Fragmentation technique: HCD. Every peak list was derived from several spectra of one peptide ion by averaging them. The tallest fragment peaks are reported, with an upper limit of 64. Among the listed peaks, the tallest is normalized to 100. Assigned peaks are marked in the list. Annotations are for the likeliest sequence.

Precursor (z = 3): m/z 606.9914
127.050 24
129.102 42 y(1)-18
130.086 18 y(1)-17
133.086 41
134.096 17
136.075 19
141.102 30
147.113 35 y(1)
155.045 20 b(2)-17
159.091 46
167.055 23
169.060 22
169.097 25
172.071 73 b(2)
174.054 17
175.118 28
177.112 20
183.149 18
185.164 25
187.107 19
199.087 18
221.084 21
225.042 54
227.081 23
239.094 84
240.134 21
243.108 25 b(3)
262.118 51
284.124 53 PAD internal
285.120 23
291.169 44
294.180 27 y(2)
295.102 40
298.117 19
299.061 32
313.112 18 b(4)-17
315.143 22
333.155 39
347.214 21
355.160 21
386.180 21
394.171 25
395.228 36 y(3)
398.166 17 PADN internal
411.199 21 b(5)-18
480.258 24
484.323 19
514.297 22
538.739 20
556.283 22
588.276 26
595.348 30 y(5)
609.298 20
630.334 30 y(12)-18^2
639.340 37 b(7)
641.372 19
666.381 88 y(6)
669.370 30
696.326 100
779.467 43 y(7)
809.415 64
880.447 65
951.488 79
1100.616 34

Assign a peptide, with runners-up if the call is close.
GNASVLPADNTLATVTFK
Match confidence: near certain
Competing matches: none in contention

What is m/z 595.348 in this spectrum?
The peak at m/z 595.348 comes from y(5), that is, the last 5 residues (TVTFK), charge 1+.

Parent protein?
Uncharacterized protein YdjY (ydjY, P76220), residues 205 to 222.